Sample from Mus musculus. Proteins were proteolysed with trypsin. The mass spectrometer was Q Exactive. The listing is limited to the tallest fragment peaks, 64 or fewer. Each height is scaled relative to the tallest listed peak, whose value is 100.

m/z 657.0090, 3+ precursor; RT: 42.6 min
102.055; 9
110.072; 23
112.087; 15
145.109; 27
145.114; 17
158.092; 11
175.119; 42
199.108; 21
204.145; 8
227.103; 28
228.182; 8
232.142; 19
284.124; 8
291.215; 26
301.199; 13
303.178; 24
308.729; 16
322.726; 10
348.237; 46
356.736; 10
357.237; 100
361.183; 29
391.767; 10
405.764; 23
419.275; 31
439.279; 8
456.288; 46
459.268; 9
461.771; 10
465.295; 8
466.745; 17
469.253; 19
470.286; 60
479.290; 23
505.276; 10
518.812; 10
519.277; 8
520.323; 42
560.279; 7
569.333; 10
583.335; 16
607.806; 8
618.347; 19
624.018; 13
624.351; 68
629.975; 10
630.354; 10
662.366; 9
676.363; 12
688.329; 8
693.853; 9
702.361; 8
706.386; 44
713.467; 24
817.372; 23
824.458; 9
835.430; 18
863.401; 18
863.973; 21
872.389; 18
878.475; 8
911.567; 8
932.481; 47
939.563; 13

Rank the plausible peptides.
(itraq4)-RK(itraq4)AS(ph)PEPEGETAGK(itraq4)
Est. probability: 0.99
Other candidates: none close

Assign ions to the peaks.
ion	m/z
E immonium	102.055
R-NH3 immonium	112.087
cleaved tag	145.109
int PE-CO	199.108
int PE	227.103
int PEG	284.124
y1	291.215
b3 2+	322.726
y2	348.237
b4-H3PO4 2+	357.237
b5-H3PO4 2+	405.764
y3	419.275
y8 2+	466.745
b6-H3PO4 2+	470.286
b7-H3PO4 2+	518.812
b6 2+	519.277
y4	520.323
b8-H3PO4 2+	583.335
precursor-H3PO4 3+	624.351
b10-H3PO4 2+	676.363
y6	706.386
b4-H3PO4	713.467
y7	835.430
y8	932.481
b6-H3PO4	939.563

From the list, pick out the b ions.
b3 and b6.

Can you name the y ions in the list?
y1, y2, y3, y4, y6, y7 and y8.

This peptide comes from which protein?
Interferon regulatory factor 2-binding protein 1 (Irf2bp1, Q8R3Y8), residues 381 to 394.

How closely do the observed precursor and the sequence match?
Referenced to the computed m/z of 657.0087, the error is +0.4 ppm.